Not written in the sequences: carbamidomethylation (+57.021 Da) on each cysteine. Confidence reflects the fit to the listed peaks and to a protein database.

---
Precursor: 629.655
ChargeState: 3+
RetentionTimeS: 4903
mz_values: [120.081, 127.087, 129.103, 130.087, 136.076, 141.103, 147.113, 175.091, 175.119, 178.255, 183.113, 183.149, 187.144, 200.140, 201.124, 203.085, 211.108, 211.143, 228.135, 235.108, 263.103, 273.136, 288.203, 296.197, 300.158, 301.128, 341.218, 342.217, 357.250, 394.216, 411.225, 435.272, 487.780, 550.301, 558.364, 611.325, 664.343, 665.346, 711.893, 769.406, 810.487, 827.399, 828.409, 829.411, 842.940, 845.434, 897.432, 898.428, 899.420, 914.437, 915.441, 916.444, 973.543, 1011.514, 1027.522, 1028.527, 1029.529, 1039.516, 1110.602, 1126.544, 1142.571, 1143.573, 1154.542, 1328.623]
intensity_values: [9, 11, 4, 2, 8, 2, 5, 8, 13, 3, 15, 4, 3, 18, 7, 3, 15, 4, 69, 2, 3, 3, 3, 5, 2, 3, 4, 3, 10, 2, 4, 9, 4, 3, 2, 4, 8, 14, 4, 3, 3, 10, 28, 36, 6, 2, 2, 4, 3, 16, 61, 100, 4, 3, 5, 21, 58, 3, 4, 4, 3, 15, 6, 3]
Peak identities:
147.113	y1 +K
357.250	y3 +PI
810.487	y8
973.543	y9 +Y
1110.602	y10 +H
711.893	y13(2+) +LAQ
769.406	y14(2+) +D
842.940	y15(2+) +F
203.085	b2 +AM
129.103	y1-18
130.087	y1-17
611.325	y11-17(2+)
175.091	a2
120.081	imm(F)
136.076	imm(Y)
Leading candidate: AMFDLAQHYGEGPIPIK, 90%
Mods: none
Calculated monoisotopic mass: 1885.9397 Da
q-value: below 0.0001
Taxon: Moorella thermoacetica

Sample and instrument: Derived from Moorella thermoacetica ATCC 39073. Sample conditions: strain: ATCC 39073. Digestion: trypsin. The instrument was Orbitrap Fusion Lumos, and the fragmentation method was HCD.